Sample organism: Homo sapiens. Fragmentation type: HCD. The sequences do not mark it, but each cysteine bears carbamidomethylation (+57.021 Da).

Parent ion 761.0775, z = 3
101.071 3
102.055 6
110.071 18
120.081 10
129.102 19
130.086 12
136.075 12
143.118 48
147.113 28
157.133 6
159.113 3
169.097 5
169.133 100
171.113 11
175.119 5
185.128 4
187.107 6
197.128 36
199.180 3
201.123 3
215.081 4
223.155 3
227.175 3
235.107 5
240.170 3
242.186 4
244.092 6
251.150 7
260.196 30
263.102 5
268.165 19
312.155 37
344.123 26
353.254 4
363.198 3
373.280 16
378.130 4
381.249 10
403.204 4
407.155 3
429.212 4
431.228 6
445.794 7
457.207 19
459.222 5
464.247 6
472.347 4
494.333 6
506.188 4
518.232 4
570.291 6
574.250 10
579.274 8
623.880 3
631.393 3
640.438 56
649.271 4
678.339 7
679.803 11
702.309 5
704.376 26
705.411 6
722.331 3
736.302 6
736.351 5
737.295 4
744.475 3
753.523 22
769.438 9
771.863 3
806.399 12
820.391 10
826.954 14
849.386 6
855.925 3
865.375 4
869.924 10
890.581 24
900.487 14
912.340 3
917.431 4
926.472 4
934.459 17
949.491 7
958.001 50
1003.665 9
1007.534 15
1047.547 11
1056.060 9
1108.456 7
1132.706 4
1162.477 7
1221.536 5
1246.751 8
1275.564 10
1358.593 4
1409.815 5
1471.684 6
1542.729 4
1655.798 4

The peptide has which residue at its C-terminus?
Lysine [K].

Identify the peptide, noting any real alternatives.
GLPVDFDQYNELHLPAVILK (very strong)

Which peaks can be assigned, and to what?
ion	m/z
internal PV-28	169.133
y6	640.438
y16(2+)	958.001
a2	143.118
internal PVD	312.155
internal PV	197.128
y2	260.196
y1	147.113
y18(3+)	704.376
y8	890.581
y7	753.523
b3	268.165
y1-18	129.102
immonium H	110.071
y3	373.280
y17(2+)	1007.534
y15(2+)	900.487
y14(2+)	826.954
y1-17	130.086
immonium Y	136.075
b2	171.113
y18-17(2+)	1047.547
internal PVDFD	574.250
immonium F	120.081
internal LPAV	381.249
b15(2+)	869.924
y18(2+)	1056.060
y9	1003.665
y13(2+)	769.438
y11	1246.751
internal LH	251.150
y8(2+)	445.794
y16-17(2+)	949.491
internal PAVIL	494.333
immonium E	102.055
y12(2+)	705.411
internal DQ	244.092
b5-18	464.247
internal DF-28	235.107
internal PVDF	459.222
y12	1409.815
internal PVDFDQ	702.309
internal DF	263.102
internal PA	169.097
y10	1132.706
y2-18	242.186
internal DFDQ	506.188
internal DFD	378.130
y4	472.347
internal IL-28	199.180
internal IL	227.175
immonium Q	101.071
y11(2+)	623.880
a3	240.170
internal LH-28	223.155
internal DQY	407.155